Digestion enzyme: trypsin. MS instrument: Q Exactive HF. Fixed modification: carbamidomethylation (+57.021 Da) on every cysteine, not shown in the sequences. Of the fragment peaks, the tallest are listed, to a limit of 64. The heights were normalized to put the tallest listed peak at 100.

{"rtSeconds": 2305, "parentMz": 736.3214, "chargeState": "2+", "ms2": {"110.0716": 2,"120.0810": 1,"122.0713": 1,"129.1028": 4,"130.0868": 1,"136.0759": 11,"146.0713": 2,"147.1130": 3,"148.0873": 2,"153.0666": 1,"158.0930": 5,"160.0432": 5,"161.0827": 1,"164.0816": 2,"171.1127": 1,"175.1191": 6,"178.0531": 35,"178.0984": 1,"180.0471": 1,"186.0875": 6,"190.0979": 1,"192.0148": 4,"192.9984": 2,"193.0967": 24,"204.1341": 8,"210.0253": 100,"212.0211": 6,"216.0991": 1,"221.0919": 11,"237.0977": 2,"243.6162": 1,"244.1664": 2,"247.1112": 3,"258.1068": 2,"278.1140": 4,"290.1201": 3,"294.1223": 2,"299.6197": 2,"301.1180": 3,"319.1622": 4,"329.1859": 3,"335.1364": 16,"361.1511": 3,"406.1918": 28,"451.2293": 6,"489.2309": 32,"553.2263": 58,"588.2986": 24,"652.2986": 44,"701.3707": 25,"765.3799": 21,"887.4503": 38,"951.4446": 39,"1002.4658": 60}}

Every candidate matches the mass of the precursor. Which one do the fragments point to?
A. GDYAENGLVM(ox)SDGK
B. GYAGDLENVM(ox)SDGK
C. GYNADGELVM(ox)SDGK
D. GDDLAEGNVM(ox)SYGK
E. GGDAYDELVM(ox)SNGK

Answer: C
How many b and y ions does each candidate match? 7 for A, 7 for B, 10 for C, 2 for D and 3 for E.

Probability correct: 99%
Peak annotations:
129.1028 y(1)-H2O
130.0868 y(1)-NH3
136.0759 imm(Y)
147.1130 y(1)
193.0967 a(2)
204.1341 y(2)
221.0919 b(2)
319.1622 y(3)
335.1364 b(3)
406.1918 y(4)
489.2309 y(5)-CH4SO
553.2263 y(5)
588.2986 y(6)-CH4SO
652.2986 y(6)
765.3799 y(7)
887.4503 y(9)-CH4SO
951.4446 y(9)